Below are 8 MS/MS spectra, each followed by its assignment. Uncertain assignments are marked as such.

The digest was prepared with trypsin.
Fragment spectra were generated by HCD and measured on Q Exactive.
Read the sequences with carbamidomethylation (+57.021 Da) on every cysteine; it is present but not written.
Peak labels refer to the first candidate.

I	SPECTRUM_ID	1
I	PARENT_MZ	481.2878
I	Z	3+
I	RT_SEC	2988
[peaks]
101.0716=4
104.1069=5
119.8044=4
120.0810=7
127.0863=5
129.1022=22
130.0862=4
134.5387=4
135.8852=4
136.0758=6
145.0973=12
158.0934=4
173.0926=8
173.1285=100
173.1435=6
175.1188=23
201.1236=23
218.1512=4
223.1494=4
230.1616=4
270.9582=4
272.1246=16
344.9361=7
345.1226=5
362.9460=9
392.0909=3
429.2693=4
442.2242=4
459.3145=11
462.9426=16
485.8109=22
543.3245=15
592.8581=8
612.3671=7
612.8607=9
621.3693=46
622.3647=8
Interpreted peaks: 158.0934 (y1-NH3) | 173.1285 (a2) | 175.1188 (y1) | 201.1236 (b2) | 230.1616 (y3++) | 272.1246 (internal-GVD) | 429.2693 (y7++) | 459.3145 (y3) | 485.8109 (y8++) | 543.3245 (y9++) | 592.8581 (y10++) | 612.3671 (y11-H2O++) | 612.8607 (y11-NH3++) | 621.3693 (y11++)
Peptide call: SLGVDLGIIDKRR
Reliability: very strong
Lower-ranked matches: none

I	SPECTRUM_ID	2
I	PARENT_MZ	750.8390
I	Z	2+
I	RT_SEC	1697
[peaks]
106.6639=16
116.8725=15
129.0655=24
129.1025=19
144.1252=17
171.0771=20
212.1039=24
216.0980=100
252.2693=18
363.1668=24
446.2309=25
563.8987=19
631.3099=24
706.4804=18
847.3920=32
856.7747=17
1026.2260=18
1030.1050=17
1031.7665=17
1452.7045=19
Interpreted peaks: 129.1025 (y1-H2O) | 216.0980 (b2) | 363.1668 (b3) | 631.3099 (y6) | 847.3920 (y8)
Peptide call: TNFYQTDANGQNK
Reliability: strong
Lower-ranked matches: none

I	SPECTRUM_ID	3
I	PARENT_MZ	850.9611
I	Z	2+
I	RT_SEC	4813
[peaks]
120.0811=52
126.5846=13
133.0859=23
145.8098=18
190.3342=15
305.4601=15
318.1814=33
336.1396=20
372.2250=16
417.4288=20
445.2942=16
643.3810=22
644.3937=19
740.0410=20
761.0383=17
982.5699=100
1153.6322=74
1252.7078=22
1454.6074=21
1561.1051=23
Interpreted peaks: 120.0811 (immonium F) | 318.1814 (b3) | 336.1396 (internal-GFM) | 982.5699 (y9) | 1153.6322 (y11) | 1252.7078 (y12)
Peptide call: IGFMVGNPELVNALAR
Reliability: strong
Lower-ranked matches: none

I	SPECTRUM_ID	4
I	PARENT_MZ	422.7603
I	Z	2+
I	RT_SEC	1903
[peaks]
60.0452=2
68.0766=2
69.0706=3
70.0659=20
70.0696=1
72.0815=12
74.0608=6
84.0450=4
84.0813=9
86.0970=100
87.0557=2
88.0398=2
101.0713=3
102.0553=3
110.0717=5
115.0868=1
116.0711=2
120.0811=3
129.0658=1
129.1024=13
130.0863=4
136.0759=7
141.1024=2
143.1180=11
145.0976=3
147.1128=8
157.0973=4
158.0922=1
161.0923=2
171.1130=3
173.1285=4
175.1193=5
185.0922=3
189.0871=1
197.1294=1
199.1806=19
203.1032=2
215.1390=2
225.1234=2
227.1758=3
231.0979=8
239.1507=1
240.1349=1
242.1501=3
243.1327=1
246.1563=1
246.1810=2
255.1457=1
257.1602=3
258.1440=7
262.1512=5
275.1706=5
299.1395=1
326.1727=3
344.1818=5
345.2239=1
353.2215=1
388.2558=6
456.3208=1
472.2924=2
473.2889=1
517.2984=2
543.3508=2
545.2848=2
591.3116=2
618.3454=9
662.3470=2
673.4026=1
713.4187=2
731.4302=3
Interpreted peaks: 74.0608 (immonium T) | 84.0450 (immonium E-H2O) | 84.0813 (immonium K-NH3) | 86.0970 (immonium L/I) | 101.0713 (immonium Q) | 102.0553 (immonium E) | 129.1024 (y1-H2O) | 130.0863 (y1-NH3) | 147.1128 (y1) | 197.1294 (internal-LT-H2O) | 199.1806 (a2) | 203.1032 (internal-TE-CO) | 215.1390 (internal-LT) | 225.1234 (internal-EL-H2O) | 227.1758 (b2) | 231.0979 (internal-TE) | 242.1501 (internal-LQ) | 243.1327 (internal-EL) | 257.1602 (y2-H2O) | 258.1440 (y2-NH3) | 275.1706 (y2) | 326.1727 (internal-LTE-H2O) | 344.1818 (internal-LTE) | 388.2558 (y3) | 517.2984 (y4) | 618.3454 (y5) | 713.4187 (y6-H2O) | 731.4302 (y6)
Peptide call: ILTELQK
Reliability: weak
Lower-ranked matches: LLTELQK, weak
The sequence fits with Ile and with Leu.

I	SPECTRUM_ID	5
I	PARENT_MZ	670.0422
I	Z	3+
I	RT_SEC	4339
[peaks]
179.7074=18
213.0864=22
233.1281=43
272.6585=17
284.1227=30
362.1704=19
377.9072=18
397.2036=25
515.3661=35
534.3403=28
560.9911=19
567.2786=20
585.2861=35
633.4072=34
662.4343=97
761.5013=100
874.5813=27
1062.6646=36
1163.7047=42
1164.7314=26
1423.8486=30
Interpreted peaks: 213.0864 (internal-PD) | 284.1227 (internal-PDA) | 362.1704 (internal-TPY) | 397.2036 (b4) | 515.3661 (y4) | 567.2786 (b6-H2O) | 585.2861 (b6) | 662.4343 (y5) | 761.5013 (y6) | 874.5813 (y7) | 1062.6646 (y9) | 1163.7047 (y10)
Peptide call: LPDASTPYTSTIVFLVRK
Reliability: strong
Lower-ranked matches: none

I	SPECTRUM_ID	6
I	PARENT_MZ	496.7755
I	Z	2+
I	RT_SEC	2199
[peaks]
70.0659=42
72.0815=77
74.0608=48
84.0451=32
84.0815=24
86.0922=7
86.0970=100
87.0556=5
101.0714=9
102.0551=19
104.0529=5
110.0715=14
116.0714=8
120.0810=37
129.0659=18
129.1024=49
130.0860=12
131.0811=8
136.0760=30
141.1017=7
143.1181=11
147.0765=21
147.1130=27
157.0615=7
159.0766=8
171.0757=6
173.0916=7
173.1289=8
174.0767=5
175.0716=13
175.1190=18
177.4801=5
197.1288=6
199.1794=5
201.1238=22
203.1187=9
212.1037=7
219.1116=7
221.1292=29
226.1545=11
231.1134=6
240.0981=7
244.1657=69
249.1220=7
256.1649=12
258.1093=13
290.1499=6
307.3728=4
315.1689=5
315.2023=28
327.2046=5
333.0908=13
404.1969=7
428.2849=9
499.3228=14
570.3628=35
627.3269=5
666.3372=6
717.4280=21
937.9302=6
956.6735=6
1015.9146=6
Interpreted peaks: 70.0659 (immonium P) | 74.0608 (immonium T) | 84.0815 (immonium K-NH3) | 86.0970 (immonium L/I) | 120.0810 (immonium F) | 129.1024 (y1-H2O) | 130.0860 (y1-NH3) | 147.0765 (a2) | 147.1130 (y1) | 157.0615 (b2-H2O) | 175.0716 (b2) | 219.1116 (internal-FA) | 221.1292 (internal-TF-CO) | 226.1545 (y2-H2O) | 231.1134 (internal-TF-H2O) | 244.1657 (y2) | 249.1220 (internal-TF) | 256.1649 (internal-AAI) | 258.1093 (b3-H2O) | 290.1499 (internal-FAA) | 315.2023 (y3) | 327.2046 (internal-AAIA) | 428.2849 (y4) | 499.3228 (y5) | 570.3628 (y6) | 717.4280 (y7)
Peptide call: SSTFAAIAPK
Reliability: very strong
Lower-ranked matches: none

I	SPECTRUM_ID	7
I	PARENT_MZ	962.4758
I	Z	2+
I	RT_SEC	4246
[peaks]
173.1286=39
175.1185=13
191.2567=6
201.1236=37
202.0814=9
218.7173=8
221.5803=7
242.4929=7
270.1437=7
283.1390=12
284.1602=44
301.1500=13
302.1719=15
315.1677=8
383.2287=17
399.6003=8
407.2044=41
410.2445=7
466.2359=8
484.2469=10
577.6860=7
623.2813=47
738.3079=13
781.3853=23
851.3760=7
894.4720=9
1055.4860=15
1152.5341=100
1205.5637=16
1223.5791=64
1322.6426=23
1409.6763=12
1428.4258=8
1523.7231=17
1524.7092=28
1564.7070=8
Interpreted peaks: 173.1286 (a2) | 175.1185 (y1) | 201.1236 (b2) | 202.0814 (internal-NS) | 283.1390 (internal-VNS-H2O) | 284.1602 (b3-H2O) | 301.1500 (internal-VNS) | 302.1719 (b3) | 315.1677 (internal-TVN) | 383.2287 (b4-H2O) | 407.2044 (y3) | 623.2813 (y5) | 738.3079 (y6) | 1055.4860 (y9) | 1152.5341 (y10) | 1205.5637 (y11-H2O) | 1223.5791 (y11) | 1322.6426 (y12) | 1409.6763 (y13) | 1523.7231 (y14)
Peptide call: SITVNSVAPGFIDTDMTR
Reliability: very strong
Lower-ranked matches: none

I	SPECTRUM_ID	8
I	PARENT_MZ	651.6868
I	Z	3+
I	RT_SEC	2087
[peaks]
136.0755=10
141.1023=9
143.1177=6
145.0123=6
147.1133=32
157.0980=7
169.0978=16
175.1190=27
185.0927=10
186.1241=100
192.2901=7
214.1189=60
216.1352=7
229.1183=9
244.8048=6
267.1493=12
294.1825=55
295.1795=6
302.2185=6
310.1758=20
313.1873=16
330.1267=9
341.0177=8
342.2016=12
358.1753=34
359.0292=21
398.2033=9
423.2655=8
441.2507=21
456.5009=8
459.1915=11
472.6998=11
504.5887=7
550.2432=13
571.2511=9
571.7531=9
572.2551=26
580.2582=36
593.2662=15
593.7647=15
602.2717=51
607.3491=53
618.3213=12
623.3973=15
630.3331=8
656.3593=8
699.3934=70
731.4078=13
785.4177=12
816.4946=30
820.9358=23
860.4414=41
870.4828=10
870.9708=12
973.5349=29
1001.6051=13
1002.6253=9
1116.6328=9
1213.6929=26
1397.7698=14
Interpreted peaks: 157.0980 (internal-PS-CO) | 175.1190 (y1) | 185.0927 (internal-PS) | 186.1241 (a2) | 214.1189 (b2) | 295.1795 (b3-H2O) | 313.1873 (b3) | 358.1753 (internal-DGKG) | 398.2033 (internal-PDGK) | 441.2507 (b5) | 607.3491 (y11++) | 699.3934 (y13++) | 785.4177 (y15++) | 816.4946 (y7) | 820.9358 (y16++) | 1001.6051 (y9) | 1116.6328 (y10) | 1213.6929 (y11) | 1397.7698 (y13)
Peptide call: NVVAGDPSPDGKGTLEIKR
Reliability: very strong
Lower-ranked matches: none